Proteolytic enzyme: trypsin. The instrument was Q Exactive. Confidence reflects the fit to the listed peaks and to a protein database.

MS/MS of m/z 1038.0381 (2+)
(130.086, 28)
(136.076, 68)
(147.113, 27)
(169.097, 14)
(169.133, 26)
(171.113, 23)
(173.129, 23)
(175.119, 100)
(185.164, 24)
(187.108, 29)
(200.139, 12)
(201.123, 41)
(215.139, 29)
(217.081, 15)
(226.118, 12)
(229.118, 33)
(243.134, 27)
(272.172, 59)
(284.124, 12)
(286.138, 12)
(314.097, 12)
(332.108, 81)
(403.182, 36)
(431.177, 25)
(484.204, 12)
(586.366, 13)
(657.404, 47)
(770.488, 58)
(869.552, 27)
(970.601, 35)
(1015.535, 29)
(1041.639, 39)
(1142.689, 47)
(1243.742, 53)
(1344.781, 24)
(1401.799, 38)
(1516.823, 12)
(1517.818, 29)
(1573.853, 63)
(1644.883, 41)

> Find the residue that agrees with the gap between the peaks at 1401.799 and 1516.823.
A residue mass of 115.027, that of aspartate (D), matches the observed gap of 115.024.

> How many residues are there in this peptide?
Residue count: 21.

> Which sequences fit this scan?
TDDVAGDGTTTATVLAQALVR (99%)

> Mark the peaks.
175.119 [y1+]; 586.366 [y5+]; 657.404 [y6+]; 770.488 [y7+]; 869.552 [y8+]; 970.601 [y9+]; 1041.639 [y10+]; 1142.689 [y11+]; 1243.742 [y12+]; 1344.781 [y13+]; 1401.799 [y14+]; 1516.823 [y15+]; 1573.853 [y16+]; 1644.883 [y17+]; 217.081 [b2+]; 332.108 [b3+]; 431.177 [b4+]; 314.097 [b3-H2O+]; 484.204 [b5-H2O+]; 403.182 [a4+]; 171.113 [internal VA]; 173.129 [internal TV-CO]; 201.123 [internal TV]; 286.138 [internal DVA]

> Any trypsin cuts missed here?
None.

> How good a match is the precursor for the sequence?
The calculated value is m/z 1038.0344, and the resulting error is +3.6 ppm.

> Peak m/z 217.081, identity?
mz=217.081; ion=b2+; description=the first 2 residues (TD), charge 1+